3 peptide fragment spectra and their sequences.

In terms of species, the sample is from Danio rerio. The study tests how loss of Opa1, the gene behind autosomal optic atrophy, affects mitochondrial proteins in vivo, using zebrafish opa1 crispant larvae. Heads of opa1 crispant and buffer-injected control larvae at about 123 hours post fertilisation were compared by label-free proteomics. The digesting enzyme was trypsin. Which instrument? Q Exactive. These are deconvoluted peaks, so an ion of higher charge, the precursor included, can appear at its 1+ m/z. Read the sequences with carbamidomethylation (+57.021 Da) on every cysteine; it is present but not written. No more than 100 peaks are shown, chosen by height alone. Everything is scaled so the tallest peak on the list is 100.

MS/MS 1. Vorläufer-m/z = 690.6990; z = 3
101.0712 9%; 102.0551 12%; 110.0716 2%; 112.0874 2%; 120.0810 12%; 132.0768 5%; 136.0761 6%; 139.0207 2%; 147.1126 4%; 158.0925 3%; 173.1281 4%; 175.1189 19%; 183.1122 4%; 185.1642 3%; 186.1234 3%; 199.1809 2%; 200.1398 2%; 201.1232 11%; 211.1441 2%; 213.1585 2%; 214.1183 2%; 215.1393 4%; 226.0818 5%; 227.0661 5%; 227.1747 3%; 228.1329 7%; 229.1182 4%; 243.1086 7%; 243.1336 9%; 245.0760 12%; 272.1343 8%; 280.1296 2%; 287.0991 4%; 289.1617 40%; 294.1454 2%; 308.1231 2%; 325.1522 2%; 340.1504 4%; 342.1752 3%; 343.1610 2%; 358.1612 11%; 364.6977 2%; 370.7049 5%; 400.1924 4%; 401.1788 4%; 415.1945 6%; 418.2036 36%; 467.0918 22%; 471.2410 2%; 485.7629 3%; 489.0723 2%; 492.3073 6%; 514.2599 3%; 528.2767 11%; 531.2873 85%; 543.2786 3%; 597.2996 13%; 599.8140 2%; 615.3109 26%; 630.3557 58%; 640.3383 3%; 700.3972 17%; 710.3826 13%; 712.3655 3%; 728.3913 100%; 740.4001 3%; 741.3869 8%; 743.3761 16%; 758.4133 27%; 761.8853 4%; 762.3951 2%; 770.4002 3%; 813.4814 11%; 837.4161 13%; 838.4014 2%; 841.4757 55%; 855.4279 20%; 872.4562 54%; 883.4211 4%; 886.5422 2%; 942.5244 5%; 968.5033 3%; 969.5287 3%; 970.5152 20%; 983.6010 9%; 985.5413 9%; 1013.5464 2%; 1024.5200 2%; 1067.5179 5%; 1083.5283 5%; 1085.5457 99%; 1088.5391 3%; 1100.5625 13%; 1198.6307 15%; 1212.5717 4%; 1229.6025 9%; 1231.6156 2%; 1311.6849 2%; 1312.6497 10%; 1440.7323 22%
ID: REEISLLEDLNQVIENR
Match confidence: firm
Other contenders: none
Mass error: -0.1 ppm; Intensity explained: 85%; Bonds covered: 14 of 16; Observed mass: 2069.075 Da
Identified fragments:
728.3913	b6
1085.5457	b9
531.2873	y4
630.3557	y5
841.4757	b7
872.4562	y7
289.1617	y2
418.2036	y3
758.4133	y6
615.3109	b5
1440.7323	b12
970.5152	b8
855.4279	y7-NH3
175.1189	y1
700.3972	a6
1198.6307	b10
597.2996	b5-H2O
710.3826	b6-H2O
1100.5625	y9
102.0551	imm E
245.0760	internal ED
358.1612	internal LED
201.1232	internal IS
528.2767	b4
813.4814	a7
243.1336	internal EI
985.5413	y8
1229.6025	y10
101.0712	imm Q
272.1343	y2-NH3
741.3869	y6-NH3
243.1086	internal NQ
228.1329	internal LN
415.1945	b3
942.5244	a8
227.0661	internal ED-H2O
370.7049	y6-H2O 2+
229.1182	internal DL
761.8853	b13-NH3 2+
173.1281	internal IS-CO
401.1788	y3-NH3
400.1924	y3-H2O
183.1122	internal IS-H2O
340.1504	internal LED-H2O
1212.5717	y10-NH3
215.1393	internal EI-CO
342.1752	internal NQV
514.2599	y4-NH3
740.4001	y6-H2O
158.0925	y1-NH3
185.1642	internal VI-CO
543.2786	b9 2+
485.7629	b8 2+
227.1747	internal LL
770.4002	b13 2+
200.1398	internal LN-CO
112.0874	imm R-NH3
199.1809	internal LL-CO
343.1610	internal DLN
364.6977	b6 2+
599.8140	b10 2+
213.1585	internal VI
471.2410	internal LLED

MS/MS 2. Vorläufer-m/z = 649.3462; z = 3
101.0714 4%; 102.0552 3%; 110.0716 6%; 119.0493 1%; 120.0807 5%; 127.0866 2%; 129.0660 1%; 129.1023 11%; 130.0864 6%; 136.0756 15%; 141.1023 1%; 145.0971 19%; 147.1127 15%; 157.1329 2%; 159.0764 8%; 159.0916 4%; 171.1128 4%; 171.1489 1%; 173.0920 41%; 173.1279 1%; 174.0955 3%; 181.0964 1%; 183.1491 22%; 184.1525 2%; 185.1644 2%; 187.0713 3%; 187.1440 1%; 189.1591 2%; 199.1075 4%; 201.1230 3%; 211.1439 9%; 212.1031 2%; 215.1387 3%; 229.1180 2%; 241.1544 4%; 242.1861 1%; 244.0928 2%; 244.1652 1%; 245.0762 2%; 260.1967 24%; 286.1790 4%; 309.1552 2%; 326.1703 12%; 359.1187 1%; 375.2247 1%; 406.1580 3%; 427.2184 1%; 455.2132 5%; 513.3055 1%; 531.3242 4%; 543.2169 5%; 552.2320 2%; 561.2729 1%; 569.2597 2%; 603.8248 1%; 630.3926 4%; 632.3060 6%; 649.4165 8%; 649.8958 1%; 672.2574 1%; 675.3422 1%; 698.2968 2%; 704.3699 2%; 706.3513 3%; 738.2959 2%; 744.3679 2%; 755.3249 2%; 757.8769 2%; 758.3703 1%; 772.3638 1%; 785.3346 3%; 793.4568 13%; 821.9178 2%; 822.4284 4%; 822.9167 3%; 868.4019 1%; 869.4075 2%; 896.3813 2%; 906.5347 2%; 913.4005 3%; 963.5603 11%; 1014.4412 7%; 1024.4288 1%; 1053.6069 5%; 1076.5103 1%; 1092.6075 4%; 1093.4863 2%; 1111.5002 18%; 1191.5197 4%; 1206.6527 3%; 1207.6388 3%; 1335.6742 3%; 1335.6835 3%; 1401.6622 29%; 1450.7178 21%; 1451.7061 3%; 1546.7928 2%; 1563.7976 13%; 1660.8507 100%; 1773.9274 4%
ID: TAIPLDENEGIYVRDIK
Match confidence: firm
Other contenders: none
Mass error: +0.6 ppm; Intensity explained: 67%; Bonds covered: 15 of 16; Observed mass: 1945.017 Da
Identified fragments:
1660.8507	y14
173.0920	b2
260.1967	y2
183.1491	internal IP-CO
1450.7178	y12
145.0971	a2
147.1127	y1
136.0756	imm Y
1563.7976	y13
793.4568	y6
326.1703	internal PLD
129.1023	y1-H2O
963.5603	y8
211.1439	internal IP
159.0764	internal EG-CO
130.0864	y1-NH3
455.2132	internal PLDE
1092.6075	y9
171.1128	internal GI
1773.9274	y15
531.3242	y4
286.1790	b3
630.3926	y5
1335.6835	y11
1206.6527	y10
174.0955	b2 13C
102.0552	imm E
201.1230	internal LD-CO
187.0713	internal EG
184.1525	internal IP-CO 13C
698.2968	internal PLDENE
569.2597	internal PLDEN
906.5347	y7
229.1180	internal LD
244.0928	internal EN
821.9178	y14-H2O 2+
245.0762	internal DE
375.2247	y3
242.1861	y2-H2O
603.8248	y10 2+
359.1187	internal DEN

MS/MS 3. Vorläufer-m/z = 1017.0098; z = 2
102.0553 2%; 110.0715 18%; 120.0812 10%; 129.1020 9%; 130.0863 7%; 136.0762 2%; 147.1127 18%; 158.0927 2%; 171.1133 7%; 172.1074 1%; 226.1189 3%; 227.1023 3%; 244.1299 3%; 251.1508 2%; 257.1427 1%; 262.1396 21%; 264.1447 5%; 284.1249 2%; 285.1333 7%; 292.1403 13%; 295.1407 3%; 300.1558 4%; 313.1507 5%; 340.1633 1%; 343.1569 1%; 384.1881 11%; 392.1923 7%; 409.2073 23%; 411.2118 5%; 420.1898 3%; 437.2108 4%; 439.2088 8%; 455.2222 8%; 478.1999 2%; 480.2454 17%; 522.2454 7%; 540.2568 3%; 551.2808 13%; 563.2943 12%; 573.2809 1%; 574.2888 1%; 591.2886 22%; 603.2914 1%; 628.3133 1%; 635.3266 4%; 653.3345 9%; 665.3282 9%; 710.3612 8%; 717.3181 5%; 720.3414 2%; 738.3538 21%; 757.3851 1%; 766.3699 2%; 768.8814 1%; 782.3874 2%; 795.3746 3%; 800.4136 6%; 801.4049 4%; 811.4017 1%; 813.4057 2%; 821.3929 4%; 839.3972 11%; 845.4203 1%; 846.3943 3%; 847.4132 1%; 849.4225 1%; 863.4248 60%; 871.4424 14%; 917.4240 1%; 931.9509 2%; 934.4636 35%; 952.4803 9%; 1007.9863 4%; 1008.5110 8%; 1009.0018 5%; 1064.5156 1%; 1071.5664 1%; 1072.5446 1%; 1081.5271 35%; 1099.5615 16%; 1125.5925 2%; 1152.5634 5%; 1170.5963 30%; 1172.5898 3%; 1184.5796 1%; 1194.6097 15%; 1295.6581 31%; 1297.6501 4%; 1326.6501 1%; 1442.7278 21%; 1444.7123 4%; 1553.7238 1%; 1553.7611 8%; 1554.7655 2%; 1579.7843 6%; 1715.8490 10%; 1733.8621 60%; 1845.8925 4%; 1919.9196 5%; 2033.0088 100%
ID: LGEPGHFTLFAPTNAAFDK
Match confidence: firm
Other contenders: none
Mass error: -0.2 ppm; Intensity explained: 86%; Bonds covered: 17 of 18; Observed mass: 2032.005 Da
Identified fragments:
2033.0088	precursor
863.4248	y8
1733.8621	y16
934.4636	y9
1081.5271	y10
1295.6581	y12
1170.5963	b11
409.2073	y3
591.2886	b6
1442.7278	y13
262.1396	y2
738.3538	b7
110.0715	imm H
147.1127	y1
480.2454	y4
1099.5615	b10
1194.6097	y11
292.1403	internal PGH
551.2808	y5
563.2943	a6
384.1881	internal APTN
839.3972	b8
120.0812	imm F
1715.8490	y16-H2O
665.3282	y6
653.3345	internal PGHFTL
952.4803	b9
129.1020	y1-H2O
455.2222	internal PTNAA
439.2088	internal PGHF
710.3612	a7
1553.7611	b15
130.0863	y1-NH3
171.1133	b2
285.1333	internal HF
1579.7843	y14
1152.5634	b11-H2O
313.1507	internal PTN
1919.9196	y18
821.3929	b8-H2O
1845.8925	y17-NH3
300.1558	b3
540.2568	internal PGHFT
295.1407	internal PTN-H2O
244.1299	y2-H2O
846.3943	y8-NH3
227.1023	internal EP
284.1249	internal GEP
1554.7655	b15 13C
766.3699	y7
102.0553	imm E
720.3414	b7-H2O
931.9509	y17 2+
1071.5664	a10
768.8814	b15-NH3 2+
1064.5156	y10-NH3
917.4240	y9-NH3
573.2809	b6-H2O
845.4203	y8-H2O